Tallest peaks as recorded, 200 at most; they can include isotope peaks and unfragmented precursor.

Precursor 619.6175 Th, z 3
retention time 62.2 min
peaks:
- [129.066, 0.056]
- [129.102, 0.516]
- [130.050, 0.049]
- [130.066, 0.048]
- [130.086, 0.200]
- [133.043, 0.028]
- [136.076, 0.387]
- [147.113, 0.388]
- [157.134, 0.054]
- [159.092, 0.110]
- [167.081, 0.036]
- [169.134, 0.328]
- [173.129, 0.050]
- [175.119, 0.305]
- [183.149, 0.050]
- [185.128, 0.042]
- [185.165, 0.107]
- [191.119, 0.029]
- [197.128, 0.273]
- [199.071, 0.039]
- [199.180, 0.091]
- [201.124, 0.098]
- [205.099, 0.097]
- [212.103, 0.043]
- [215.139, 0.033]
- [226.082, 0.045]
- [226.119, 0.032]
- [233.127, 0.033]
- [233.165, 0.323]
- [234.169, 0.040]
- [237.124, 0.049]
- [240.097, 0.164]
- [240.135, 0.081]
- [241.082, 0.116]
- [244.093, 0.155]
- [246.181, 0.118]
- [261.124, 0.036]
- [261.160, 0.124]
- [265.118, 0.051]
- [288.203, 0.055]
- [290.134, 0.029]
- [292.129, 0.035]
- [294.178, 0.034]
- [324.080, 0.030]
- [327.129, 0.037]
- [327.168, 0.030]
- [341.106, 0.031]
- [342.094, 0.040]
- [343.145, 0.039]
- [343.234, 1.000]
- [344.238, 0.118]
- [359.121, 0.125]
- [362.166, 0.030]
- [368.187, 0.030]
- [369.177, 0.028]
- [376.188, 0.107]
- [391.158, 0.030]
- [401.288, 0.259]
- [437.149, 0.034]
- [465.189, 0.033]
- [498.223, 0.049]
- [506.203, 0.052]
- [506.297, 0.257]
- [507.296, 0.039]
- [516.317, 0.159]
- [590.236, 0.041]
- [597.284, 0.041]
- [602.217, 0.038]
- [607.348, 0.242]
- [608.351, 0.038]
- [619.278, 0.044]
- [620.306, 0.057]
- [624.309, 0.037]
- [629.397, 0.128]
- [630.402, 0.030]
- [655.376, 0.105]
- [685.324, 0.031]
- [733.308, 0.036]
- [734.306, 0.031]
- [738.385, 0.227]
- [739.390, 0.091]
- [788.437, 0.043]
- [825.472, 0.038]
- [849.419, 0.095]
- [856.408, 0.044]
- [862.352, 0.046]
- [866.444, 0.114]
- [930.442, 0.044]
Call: LFDQDNEEQMTYPVK
Assignment confidence: 99%
Formula: C81H121N19O29S
Share of listed intensity explained: 61%
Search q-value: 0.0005
Precursor neutral mass: 1855.831 Da
Residues whose order the peaks leave open: L1-F2, Q4-N6
Peak assignments:
ion	m/z
y1-18	129.102
y1-17	130.086
imm Y	136.076
y1	147.113
int. PV-28	169.134
int. PV	197.128
int. YP-28	233.127
a2	233.165
a2 isotope	234.169
int. TY-28	237.124
int. DQ	244.093
y2	246.181
int. YP	261.124
b2	261.160
int. TY	265.118
y3	343.234
y3 isotope	344.238
int. DQD	359.121
b3	376.188
int. FDQ	391.158
y4	506.297
y4 isotope	507.296
y5	607.348
y5 isotope	608.351
b6	733.308
b6 isotope	734.306
y6	738.385
y6 isotope	739.390
y7-17	849.419
b7	862.352
y7	866.444

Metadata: The material is from Dreissena polymorpha. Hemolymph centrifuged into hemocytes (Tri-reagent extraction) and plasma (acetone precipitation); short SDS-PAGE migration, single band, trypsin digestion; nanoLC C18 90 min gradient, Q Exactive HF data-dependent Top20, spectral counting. Digestion protease: trypsin. The mass spectrometer used for acquisition was Q Exactive HF.